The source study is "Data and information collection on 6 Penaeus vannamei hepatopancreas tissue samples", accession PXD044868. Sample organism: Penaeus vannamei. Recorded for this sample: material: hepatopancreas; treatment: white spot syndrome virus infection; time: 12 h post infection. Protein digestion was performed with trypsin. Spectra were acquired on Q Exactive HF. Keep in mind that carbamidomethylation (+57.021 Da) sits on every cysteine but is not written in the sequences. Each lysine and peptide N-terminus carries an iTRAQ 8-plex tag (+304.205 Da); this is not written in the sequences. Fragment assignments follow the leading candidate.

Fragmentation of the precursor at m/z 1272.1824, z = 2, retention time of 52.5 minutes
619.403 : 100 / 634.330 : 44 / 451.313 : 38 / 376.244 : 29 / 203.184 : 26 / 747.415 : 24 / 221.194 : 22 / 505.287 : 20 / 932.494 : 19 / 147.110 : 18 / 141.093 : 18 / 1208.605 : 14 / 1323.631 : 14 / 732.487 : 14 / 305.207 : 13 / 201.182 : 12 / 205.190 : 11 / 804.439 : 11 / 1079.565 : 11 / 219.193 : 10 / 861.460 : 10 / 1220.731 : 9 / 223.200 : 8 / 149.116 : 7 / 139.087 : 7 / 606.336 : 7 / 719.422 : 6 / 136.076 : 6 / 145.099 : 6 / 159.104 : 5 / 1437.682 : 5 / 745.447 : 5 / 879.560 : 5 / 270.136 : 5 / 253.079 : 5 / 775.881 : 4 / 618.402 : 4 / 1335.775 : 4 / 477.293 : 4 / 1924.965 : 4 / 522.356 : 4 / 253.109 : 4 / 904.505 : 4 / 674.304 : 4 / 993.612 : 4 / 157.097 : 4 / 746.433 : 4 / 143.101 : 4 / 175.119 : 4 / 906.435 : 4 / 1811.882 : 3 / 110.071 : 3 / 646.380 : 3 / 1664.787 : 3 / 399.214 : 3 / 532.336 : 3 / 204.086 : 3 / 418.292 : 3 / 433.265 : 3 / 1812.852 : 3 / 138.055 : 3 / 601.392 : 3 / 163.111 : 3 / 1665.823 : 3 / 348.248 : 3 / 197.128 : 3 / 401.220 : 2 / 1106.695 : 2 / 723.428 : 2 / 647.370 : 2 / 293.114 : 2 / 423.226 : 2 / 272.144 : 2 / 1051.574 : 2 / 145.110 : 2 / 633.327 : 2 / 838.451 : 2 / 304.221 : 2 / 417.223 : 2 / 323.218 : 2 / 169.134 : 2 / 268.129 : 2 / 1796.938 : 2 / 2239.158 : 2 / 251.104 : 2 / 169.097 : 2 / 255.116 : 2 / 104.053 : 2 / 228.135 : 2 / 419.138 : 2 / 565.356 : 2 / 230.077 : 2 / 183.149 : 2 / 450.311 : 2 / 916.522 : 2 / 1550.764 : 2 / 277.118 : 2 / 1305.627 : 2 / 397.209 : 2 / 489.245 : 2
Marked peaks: 451.313 (y1 +K), 522.356 (y2 +A), 619.403 (y3 +P), 732.487 (y4 +L), 879.560 (y5 +F), 993.612 (y6 +N), 1106.695 (y7 +L), 1220.731 (y8 +N), 1335.775 (y9 +N[Deamidated]), 1796.938 (y14), 376.244 (b1 +A), 505.287 (b2 +E), 634.330 (b3 +E), 747.415 (b4 +I), 804.439 (b5 +G), 861.460 (b6 +G), 932.494 (b7 +A), 1079.565 (b8 +F), 1208.605 (b9 +E), 1323.631 (b10 +N[Deamidated]), 1437.682 (b11 +N), 1550.764 (b12 +L), 1664.787 (b13 +N), 1811.882 (b14 +F), 1924.965 (b15 +L), 601.392 (y3-H2O), 1305.627 (b10-H2O), 348.248 (a1), 477.293 (a2), 606.336 (a3), 719.422 (a4), 904.505 (a7), 1051.574 (a8), 169.097 (int PA), 228.135 (int NL), 230.077 (int N[Deamidated]N), 277.118 (int FE), 489.245 (int NLNF)
Match: AEEIGGAFEN[Deamidated]NLNFLPAK [99%]
PTMs: deamidation on N10 | Monoisotopic mass: 2542.3529 Da | Bonds covered: 17 of 17 | Protein match: Putative adenosine deaminase CECR1-like (C7M84_016425, A0A3R7MMM0) | Precursor neutral mass: 2542.350 Da